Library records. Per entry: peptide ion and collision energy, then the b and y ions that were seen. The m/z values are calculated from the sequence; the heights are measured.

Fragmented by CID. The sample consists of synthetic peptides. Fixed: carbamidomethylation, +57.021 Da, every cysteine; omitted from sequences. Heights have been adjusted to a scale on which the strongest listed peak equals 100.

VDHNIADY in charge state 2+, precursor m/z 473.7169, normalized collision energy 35
peak 182.081 57 (y1)
peak 297.108 66 (y2)
peak 325.666 2 (b6++)
peak 352.162 2 (b3)
peak 368.145 10 (y3)
peak 383.180 34 (b7++)
peak 466.204 4 (b4)
peak 579.289 26 (b5)
peak 650.326 84 (b6)
peak 732.331 1 (y6)
peak 765.353 100 (b7)

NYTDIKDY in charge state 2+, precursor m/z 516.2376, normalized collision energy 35
peak 182.081 3 (y1)
peak 278.114 37 (b2)
peak 297.108 6 (y2)
peak 368.187 2 (b6++)
peak 379.161 7 (b3)
peak 425.203 10 (y3)
peak 425.701 3 (b7++)
peak 459.216 15 (y7++)
peak 494.188 12 (b4)
peak 538.287 8 (y4)
peak 607.272 7 (b5)
peak 653.314 19 (y5)
peak 735.367 3 (b6)
peak 754.362 100 (y6)
peak 850.394 7 (b7)
peak 917.425 1 (y7)

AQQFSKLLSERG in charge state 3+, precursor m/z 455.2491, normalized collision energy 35
peak 200.103 16 (b2)
peak 224.611 2 (y4++)
peak 328.162 5 (b3)
peak 337.695 3 (y6++)
peak 345.682 7 (b6++)
peak 361.183 8 (y3)
peak 401.743 14 (y7++)
peak 445.259 17 (y8++)
peak 448.215 40 (y4)
peak 475.230 2 (b4)
peak 502.282 4 (b9++)
peak 518.793 22 (y9++)
peak 561.299 19 (y5)
peak 562.262 8 (b5)
peak 566.803 3 (b10++)
peak 582.822 100 (y10++)
peak 646.852 3 (y11++)
peak 674.383 4 (y6)
peak 690.357 6 (b6)
peak 803.441 9 (b7)

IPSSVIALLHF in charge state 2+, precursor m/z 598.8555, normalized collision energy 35
peak 211.144 4 (b2)
peak 298.176 2 (b3)
peak 303.145 15 (y2)
peak 385.208 2 (b4)
peak 406.755 2 (y7++)
peak 416.229 8 (y3)
peak 484.277 20 (b5)
peak 516.316 45 (b10++)
peak 529.313 11 (y4)
peak 542.313 100 (y10++)
peak 600.350 2 (y5)
peak 668.398 8 (b7)
peak 713.434 36 (y6)
peak 781.482 10 (b8)
peak 812.503 7 (y7)
peak 894.566 9 (b9)
peak 899.535 10 (y8)
peak 986.567 23 (y9)
peak 1031.625 1 (b10)
peak 1083.620 7 (y10)

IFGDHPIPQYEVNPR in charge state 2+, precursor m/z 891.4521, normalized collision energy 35
peak 272.172 1 (y2)
peak 386.215 3 (y3)
peak 485.283 10 (y4)
peak 501.754 5 (y8++)
peak 570.267 36 (b5)
peak 606.822 1 (y10++)
peak 614.326 3 (y5)
peak 649.314 3 (b11++)
peak 667.320 11 (b6)
peak 675.352 24 (y11++)
peak 732.865 2 (y12++)
peak 761.376 12 (y13++)
peak 777.389 6 (y6)
peak 780.404 46 (b7)
peak 834.910 10 (y14++)
peak 877.457 1 (b8)
peak 905.448 1 (y7)
peak 1002.500 100 (y8)
peak 1005.515 3 (b9)
peak 1115.584 8 (y9)
peak 1168.579 3 (b10)
peak 1212.637 99 (y10)
peak 1297.621 7 (b11)
peak 1349.696 3 (y11)
peak 1396.690 3 (b12)
peak 1510.733 5 (b13)

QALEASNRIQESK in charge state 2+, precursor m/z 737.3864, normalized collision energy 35
peak 234.145 38 (y2)
peak 313.187 12 (b3)
peak 363.187 12 (y3)
peak 491.246 25 (y4)
peak 516.775 38 (y9++)
peak 604.330 12 (y5)
peak 637.839 62 (y11++)
peak 664.334 38 (b12++)
peak 673.357 25 (y12++)
peak 870.443 12 (b8)
peak 874.474 25 (y7)
peak 961.506 62 (y8)
peak 983.527 50 (b9)
peak 1032.543 88 (y9)
peak 1111.585 50 (b10)
peak 1161.586 50 (y10)
peak 1240.628 100 (b11)
peak 1274.670 25 (y11)
peak 1327.660 25 (b12)

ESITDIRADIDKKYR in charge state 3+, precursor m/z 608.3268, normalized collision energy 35
peak 175.119 3 (y1)
peak 217.082 2 (b2)
peak 233.642 3 (y3++)
peak 297.690 68 (y4++)
peak 330.166 3 (b3)
peak 338.182 14 (y2)
peak 355.203 14 (y5++)
peak 408.217 3 (b7++)
peak 411.745 95 (y6++)
peak 431.214 3 (b4)
peak 443.735 7 (b8++)
peak 466.277 34 (y3)
peak 469.259 3 (y7++)
peak 501.249 3 (b9++)
peak 504.777 3 (y8++)
peak 546.241 8 (b5)
peak 582.828 17 (y9++)
peak 594.372 90 (y4)
peak 615.304 3 (b11++)
peak 639.370 59 (y10++)
peak 659.325 3 (b6)
peak 679.352 5 (b12++)
peak 696.883 54 (y11++)
peak 709.399 22 (y5)
peak 743.399 8 (b13++)
peak 747.407 100 (y12++)
peak 803.949 31 (y13++)
peak 815.426 7 (b7)
peak 822.483 5 (y6)
peak 824.931 5 (b14++)
peak 847.465 14 (y14++)
peak 886.463 3 (b8)
peak 1001.490 12 (b9)
peak 1229.601 5 (b11)

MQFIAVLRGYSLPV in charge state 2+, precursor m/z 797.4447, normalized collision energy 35
peak 260.106 1 (b2)
peak 328.223 13 (y3)
peak 407.175 2 (b3)
peak 415.255 3 (y4)
peak 452.766 9 (y8++)
peak 508.789 1 (b9++)
peak 520.259 1 (b4)
peak 537.819 2 (y10++)
peak 578.318 1 (y5)
peak 590.321 1 (b10++)
peak 591.296 4 (b5)
peak 633.837 9 (b11++)
peak 635.340 6 (y6)
peak 667.895 6 (y12++)
peak 690.364 19 (b6)
peak 731.924 7 (y13++)
peak 738.905 22 (b13++)
peak 791.441 4 (y7)
peak 904.525 9 (y8)
peak 959.549 14 (b8)
peak 1003.594 4 (y9)
peak 1016.571 2 (b9)
peak 1074.631 8 (y10)
peak 1179.634 21 (b10)
peak 1187.715 2 (y11)
peak 1266.666 11 (b11)
peak 1334.783 3 (y12)
peak 1379.750 100 (b12)

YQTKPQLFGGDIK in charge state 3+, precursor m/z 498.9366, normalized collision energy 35
peak 147.113 2 (y1)
peak 260.197 32 (y2)
peak 261.140 5 (b4++)
peak 292.129 19 (b2)
peak 318.671 2 (y6++)
peak 375.224 1 (y3)
peak 393.177 2 (b3)
peak 430.237 2 (b7++)
peak 432.245 1 (y4)
peak 439.243 3 (y8++)
peak 487.769 19 (y9++)
peak 489.267 14 (y5)
peak 551.816 6 (y10++)
peak 602.340 100 (y11++)
peak 618.325 31 (b5)
peak 636.335 7 (y6)
peak 666.370 10 (y12++)
peak 749.419 2 (y7)
peak 859.467 2 (b7)
peak 974.531 5 (y9)